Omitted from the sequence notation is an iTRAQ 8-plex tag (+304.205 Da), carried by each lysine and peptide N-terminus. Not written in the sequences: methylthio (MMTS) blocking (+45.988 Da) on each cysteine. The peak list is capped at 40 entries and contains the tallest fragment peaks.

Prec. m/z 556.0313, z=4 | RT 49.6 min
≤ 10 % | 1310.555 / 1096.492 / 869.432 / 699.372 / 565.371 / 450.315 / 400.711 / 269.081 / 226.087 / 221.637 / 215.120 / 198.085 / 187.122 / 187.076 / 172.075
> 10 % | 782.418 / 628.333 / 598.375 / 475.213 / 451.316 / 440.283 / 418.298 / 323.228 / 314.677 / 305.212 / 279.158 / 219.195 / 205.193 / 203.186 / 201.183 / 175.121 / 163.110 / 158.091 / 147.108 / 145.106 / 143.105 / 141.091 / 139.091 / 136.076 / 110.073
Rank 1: HDAATCFVDAGNAFK [0.99]
Molecular formula: C83[13C]14H149N25[15N]2O28S2
Monoisotopic mass: 2220.0917 Da
Precursor error: +2.0 ppm
Explained intensity: 43%
Bonds covered: 9 of 14
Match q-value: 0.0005
From protein: Alpha-soluble NSF attachment protein (NAPA, P54920)
Location: 79-93
Ions assigned: 110.073 [Imm-H], 221.637 [b1++], 279.158 [b2++], 305.212 [cleaved tag], 314.677 [b3++], 400.711 [b5++], 451.316 [y1], 475.213 [b6++], 598.375 [y2], 628.333 [b3], 699.372 [b4], 782.418 [b5-H2O], 1096.492 [b7]

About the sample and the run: Organism: Homo sapiens. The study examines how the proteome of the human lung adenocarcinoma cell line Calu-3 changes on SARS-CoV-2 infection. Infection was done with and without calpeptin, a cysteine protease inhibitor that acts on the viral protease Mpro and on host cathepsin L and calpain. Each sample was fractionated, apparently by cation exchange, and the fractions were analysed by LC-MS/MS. Digest: trypsin. The measurements were made on TripleTOF 5600.